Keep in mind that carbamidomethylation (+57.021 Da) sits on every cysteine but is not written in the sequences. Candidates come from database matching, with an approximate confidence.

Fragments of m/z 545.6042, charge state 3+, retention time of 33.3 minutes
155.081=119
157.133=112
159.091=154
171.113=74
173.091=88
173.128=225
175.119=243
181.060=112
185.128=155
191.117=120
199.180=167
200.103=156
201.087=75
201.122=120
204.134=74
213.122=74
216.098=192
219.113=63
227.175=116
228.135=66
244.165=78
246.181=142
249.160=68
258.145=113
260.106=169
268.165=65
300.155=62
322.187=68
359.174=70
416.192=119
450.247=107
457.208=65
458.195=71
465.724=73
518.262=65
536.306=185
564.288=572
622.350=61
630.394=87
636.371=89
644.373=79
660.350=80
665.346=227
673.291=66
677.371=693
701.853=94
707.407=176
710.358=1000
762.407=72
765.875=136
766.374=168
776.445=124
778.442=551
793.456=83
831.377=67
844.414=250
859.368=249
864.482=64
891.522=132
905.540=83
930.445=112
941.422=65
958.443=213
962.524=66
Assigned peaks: 175.119: y1, 322.187: y2, 450.247: y3, 564.288: y4, 677.371: y5, 776.445: y6, 962.524: y7, 710.358: y11++, 216.098: b2, 673.291: b6, 859.368: b7, 958.443: b8, 660.350: y5-NH3, 701.853: y11-NH3++, 765.875: y12-NH3++, 941.422: b8-NH3, 831.377: a7, 930.445: a8, 228.135: internal-LN, 458.195: internal-GERD, 159.091: imm W, 766.374: y12-NH3++ 13C
Rank 1: SQGERDWVLNQFR
Confidence: very strong
Molecular formula: C71H107N23O22; Calculated monoisotopic mass: 1633.7961 Da; Mass error: -3.3 ppm; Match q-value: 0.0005; Neutral mass: 1633.791 Da; Order not shown by the fragments: S1-Q2, G3-D6

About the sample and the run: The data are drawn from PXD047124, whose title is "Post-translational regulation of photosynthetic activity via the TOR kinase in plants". This sample is of Nicotiana benthamiana origin. The sample: material: leaf. Digestion protease: trypsin. Spectra from Q Exactive, fragmentation method HCD.